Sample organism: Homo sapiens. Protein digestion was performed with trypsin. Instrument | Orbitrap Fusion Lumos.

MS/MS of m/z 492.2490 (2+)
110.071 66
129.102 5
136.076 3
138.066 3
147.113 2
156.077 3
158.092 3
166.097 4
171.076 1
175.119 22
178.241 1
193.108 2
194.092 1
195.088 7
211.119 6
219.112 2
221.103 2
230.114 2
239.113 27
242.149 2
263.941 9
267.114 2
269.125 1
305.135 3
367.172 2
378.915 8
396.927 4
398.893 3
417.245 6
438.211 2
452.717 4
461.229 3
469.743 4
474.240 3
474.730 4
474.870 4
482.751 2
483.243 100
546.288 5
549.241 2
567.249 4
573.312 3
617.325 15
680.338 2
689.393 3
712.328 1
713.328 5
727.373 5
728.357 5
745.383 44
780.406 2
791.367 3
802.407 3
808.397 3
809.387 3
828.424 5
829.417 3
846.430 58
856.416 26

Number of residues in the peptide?
The peptide is 8 residues long.

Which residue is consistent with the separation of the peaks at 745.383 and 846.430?
The difference is 101.047, which corresponds to threonine (T), residue mass 101.048.

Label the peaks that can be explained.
[(175.12, "y1"), (417.25, "y3"), (546.29, "y4"), (617.33, "y5"), (745.38, "y6"), (846.43, "y7"), (239.11, "b2"), (367.17, "b3"), (438.21, "b4"), (567.25, "b5"), (680.34, "b6"), (158.09, "y1-NH3"), (727.37, "y6-H2O"), (728.36, "y6-NH3"), (828.42, "y7-H2O"), (221.10, "b2-H2O"), (549.24, "b5-H2O"), (791.37, "b7-H2O"), (211.12, "a2"), (483.24, "precursor-H2O++"), (230.11, "internal-TQ"), (110.07, "immonium H")]

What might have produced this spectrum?
HTQAELQ(+0.98)R - secure

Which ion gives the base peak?
For m/z 483.243, the assignment is precursor-H2O++: the whole peptide after loss of water.

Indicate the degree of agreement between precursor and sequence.
The calculated value is m/z 492.2489, and the resulting error is +0.2 ppm.

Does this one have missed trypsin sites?
Zero.

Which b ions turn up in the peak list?
b2, b3, b4, b5 and b6.